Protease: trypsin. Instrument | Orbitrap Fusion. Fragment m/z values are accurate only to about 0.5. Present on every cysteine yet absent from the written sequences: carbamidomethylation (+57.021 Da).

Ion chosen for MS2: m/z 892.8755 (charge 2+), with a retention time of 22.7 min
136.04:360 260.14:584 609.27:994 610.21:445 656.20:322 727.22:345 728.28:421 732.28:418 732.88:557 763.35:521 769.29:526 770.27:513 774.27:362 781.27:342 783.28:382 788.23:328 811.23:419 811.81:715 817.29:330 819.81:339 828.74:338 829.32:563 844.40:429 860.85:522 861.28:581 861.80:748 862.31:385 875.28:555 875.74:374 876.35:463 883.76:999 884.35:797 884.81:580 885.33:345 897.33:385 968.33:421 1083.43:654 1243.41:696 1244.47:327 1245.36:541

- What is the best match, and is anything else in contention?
  YGTGYCDAQCPHDIK (prob. 0.99)

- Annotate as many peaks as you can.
  y2	260.14
y5	609.27
y6	769.29
y7	897.33
y8	968.33
y9	1083.43
y10	1243.41
y12(2+)	732.28
y13(2+)	783.28
y14(2+)	811.23
b7	817.29
b13(2+)	763.35
b14(2+)	819.81
precursor-H2O(2+)	883.76
y5 M+1	610.21
y10 M+1	1244.47

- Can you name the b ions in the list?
  b7, b13 and b14.

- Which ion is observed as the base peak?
  m/z 883.76 represents precursor-H2O(2+), namely the whole peptide after loss of water.

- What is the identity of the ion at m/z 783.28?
  The ion observed at m/z 783.28 is y13(2+). It represents the last 13 residues (TGYCDAQCPHDIK), charge 2+.